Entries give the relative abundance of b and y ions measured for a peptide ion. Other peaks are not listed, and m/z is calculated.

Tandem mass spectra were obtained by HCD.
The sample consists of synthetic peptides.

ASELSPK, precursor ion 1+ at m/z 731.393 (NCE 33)
147.1128 11 [y1]
159.0764 3 [b2]
244.1656 100 [y2]
288.1190 20 [b3]
331.1976 45 [y3]
401.2031 10 [b4]
444.2816 12 [y4]
488.2351 12 [b5]
573.3243 4 [y5]
660.3563 2 [y6]

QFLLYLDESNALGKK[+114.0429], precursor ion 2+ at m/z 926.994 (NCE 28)
261.1557 27 [y1]
276.1343 49 [b2]
389.2183 71 [b3]
446.2722 63 [y3]
502.3024 24 [b4]
559.3562 26 [y4]
630.3933 13 [y5]
665.3657 19 [b5]
676.3463 8 [y11²⁺]
744.4363 14 [y6]
778.4498 4 [b6]
789.4303 10 [y13²⁺]
831.4683 24 [y7]
960.5109 32 [y8]
1075.5378 74 [y9]
1188.6219 100 [y10]
1294.6313 7 [b11]
1351.6852 100 [y11]
1407.7155 5 [b12]
1464.7369 37 [b13]
1577.8534 17 [y13]

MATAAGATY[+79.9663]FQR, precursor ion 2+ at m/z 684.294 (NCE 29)
175.1190 6 [y1]
203.0849 14 [b2]
303.1775 2 [y2]
304.1326 14 [b3]
375.1697 7 [b4]
433.1838 2 [y6²⁺]
446.2068 4 [b5]
450.2459 5 [y3]
461.6946 2 [y7²⁺]
497.2131 5 [y8²⁺]
503.2282 1 [b6]
532.7317 2 [y9²⁺]
583.2555 3 [y10²⁺]
693.2756 10 [y4]
794.3233 29 [y5]
865.3604 20 [y6]
922.3818 100 [y7]
993.4189 56 [y8]
1064.4561 23 [y9]
1165.5038 13 [y10]
1236.5409 3 [y11]

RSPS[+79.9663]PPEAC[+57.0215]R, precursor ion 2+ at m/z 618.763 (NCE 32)
175.1190 11 [y1]
244.1404 19 [b2]
406.1867 11 [y3]
508.1915 6 [b4]
729.3348 100 [y6]
831.3397 4 [b7]
993.3860 8 [y8]

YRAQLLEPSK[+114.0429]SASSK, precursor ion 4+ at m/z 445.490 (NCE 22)
147.1128 1 [y1]
234.1448 2 [y2]
260.1373 6 [b4²⁺]
302.4944 8 [y8³⁺]
316.6794 8 [b5²⁺]
320.1717 1 [b2]
321.1768 5 [y3]
361.1956 2 [y6²⁺]
373.2214 8 [b6²⁺]
392.2140 4 [y4]
404.7116 2 [y7²⁺]
437.7427 8 [b7²⁺]
453.2380 100 [y8²⁺]
479.2460 10 [y5]
517.7593 8 [y9²⁺]
519.2674 19 [b4]
539.2969 1 [y14³⁺]
574.3013 10 [y10²⁺]
630.8433 4 [y11²⁺]
632.3515 30 [b5]
721.3839 2 [y6]
745.4355 8 [b6]
808.4159 2 [y7]
874.4781 5 [b7]
905.4687 6 [y8]

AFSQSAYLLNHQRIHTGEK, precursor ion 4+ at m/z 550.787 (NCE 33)
147.1128 12 [y1]
219.1128 34 [b2]
306.1448 6 [b3]
333.1768 9 [y3]
369.2002 2 [y9³⁺]
407.2145 4 [y10³⁺]
420.7379 1 [y7²⁺]
434.2245 16 [y4]
444.9092 4 [y11³⁺]
482.6039 7 [y12³⁺]
484.7672 6 [y8²⁺]
536.9584 11 [y13³⁺]
553.2967 19 [y9²⁺]
560.6374 7 [y14³⁺]
571.2834 9 [y5]
589.6411 11 [b15³⁺]
610.3182 35 [y10²⁺]
632.3342 1 [y16³⁺]
661.3449 2 [y17³⁺]
666.8602 55 [y11²⁺]
684.3675 5 [y6]
710.3677 5 [y18³⁺]
723.4022 54 [y12²⁺]
804.9339 55 [y13²⁺]
840.4686 39 [y7]
883.9579 100 [b15²⁺]
947.9977 5 [y16²⁺]
968.5272 7 [y8]
1105.5861 5 [y9]
1219.6290 2 [y10]

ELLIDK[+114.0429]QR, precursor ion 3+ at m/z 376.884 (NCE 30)
175.1190 20 [y1]
243.1339 12 [b2]
273.1613 5 [y3²⁺]
303.1775 39 [y2]
330.6748 10 [y4²⁺]
356.2180 2 [b3]
387.2169 11 [y5²⁺]
443.7589 1 [y6²⁺]
545.3154 31 [y3]
660.3423 100 [y4]
773.4265 18 [y5]

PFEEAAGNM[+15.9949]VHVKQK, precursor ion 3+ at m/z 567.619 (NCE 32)
147.1128 40 [y1]
245.1284 100 [b2]
275.1714 30 [y2]
320.2005 10 [y5²⁺]
369.7347 2 [y6²⁺]
374.1711 45 [b3]
403.2664 51 [y3]
443.2524 6 [y7²⁺]
500.2738 7 [y8²⁺]
502.3347 34 [y4]
503.2137 23 [b4]
528.7845 33 [y9²⁺]
564.3032 51 [y10²⁺]
574.2507 15 [b5]
599.8217 59 [y11²⁺]
639.3937 51 [y5]
645.2878 12 [b6]
649.7953 3 [b12²⁺]
664.3430 50 [y12²⁺]
702.3093 4 [b7]
713.8428 4 [b13²⁺]
728.8643 91 [y13²⁺]
738.4621 16 [y6]
777.8721 3 [b14²⁺]
802.3985 56 [y14²⁺]
816.3522 9 [b8]
885.4975 6 [y7]
999.5404 8 [y8]
1056.5619 25 [y9]
1062.4561 3 [b10]
1127.5990 13 [y10]
1198.6361 8 [y11]
1327.6787 4 [y12]

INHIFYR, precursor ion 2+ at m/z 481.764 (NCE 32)
175.1190 56 [y1]
228.1343 5 [b2]
338.1823 15 [y2]
365.1932 30 [b3]
368.2005 59 [y5²⁺]
425.2219 29 [y6²⁺]
478.2773 6 [b4]
485.2507 88 [y3]
598.3348 100 [y4]
735.3937 49 [y5]
849.4366 20 [y6]

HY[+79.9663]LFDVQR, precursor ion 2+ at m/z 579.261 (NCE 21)
175.1190 16 [y1]
303.1775 5 [y2]
381.0959 61 [b2]
402.2459 86 [y3]
517.2729 6 [y4]
641.2484 7 [b4]
664.3413 22 [y5]
756.2753 87 [b5]
777.4254 66 [y6]
855.3437 13 [b6]
983.4023 16 [b7]
1020.4550 100 [y7]

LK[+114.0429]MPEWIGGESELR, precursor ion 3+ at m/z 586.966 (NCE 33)
175.1190 4 [y1]
288.2030 6 [y2]
356.2292 3 [b2]
374.1852 2 [y7²⁺]
417.2456 2 [y3]
430.7273 1 [y8²⁺]
450.2258 1 [b6²⁺]
487.2697 9 [b3]
504.2776 11 [y4]
633.3203 3 [y5]
690.3417 18 [y6]
713.3651 16 [b5]
747.3632 100 [y7]
860.4472 12 [y8]
899.4444 24 [b6]
1046.5265 2 [y9]

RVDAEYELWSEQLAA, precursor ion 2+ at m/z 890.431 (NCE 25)
161.0921 8 [y2]
274.1761 13 [y3]
371.2037 6 [b3]
488.7404 10 [b8²⁺]
571.2834 14 [b5]
581.7800 30 [b9²⁺]
625.2960 14 [b10²⁺]
734.3468 16 [b6]
753.8466 39 [b12²⁺]
804.3887 9 [y7]
810.3887 90 [b13²⁺]
845.9072 22 [b14²⁺]
863.3893 32 [b7]
976.4734 95 [b8]
1162.5527 100 [b9]
1249.5848 27 [b10]
1378.6273 29 [b11]
1506.6859 27 [b12]

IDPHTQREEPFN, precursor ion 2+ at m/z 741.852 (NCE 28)
133.0608 1 [y1]
229.1183 2 [b2]
377.1819 10 [y3]
463.2299 1 [b4]
553.7649 1 [b9²⁺]
579.2703 6 [y9²⁺]
627.7968 100 [y10²⁺]
675.8255 5 [b11²⁺]
685.3102 4 [y11²⁺]
791.3682 1 [y6]
919.4268 2 [y7]
1020.4745 7 [y8]
1106.5225 5 [b9]
1157.5334 1 [y9]

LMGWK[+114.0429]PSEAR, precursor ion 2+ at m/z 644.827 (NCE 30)
175.1190 7 [y1]
245.1318 8 [b2]
246.1561 11 [y2]
302.1533 6 [b3]
375.1987 2 [y3]
401.2143 12 [y6²⁺]
462.2307 4 [y4]
488.2326 3 [b4]
494.2540 11 [y7²⁺]
522.7647 13 [y8²⁺]
559.2834 100 [y5]
588.2849 13 [y9²⁺]
730.3705 9 [b5]
801.4213 30 [y6]
987.5007 6 [y7]
1044.5221 41 [y8]
1175.5626 3 [y9]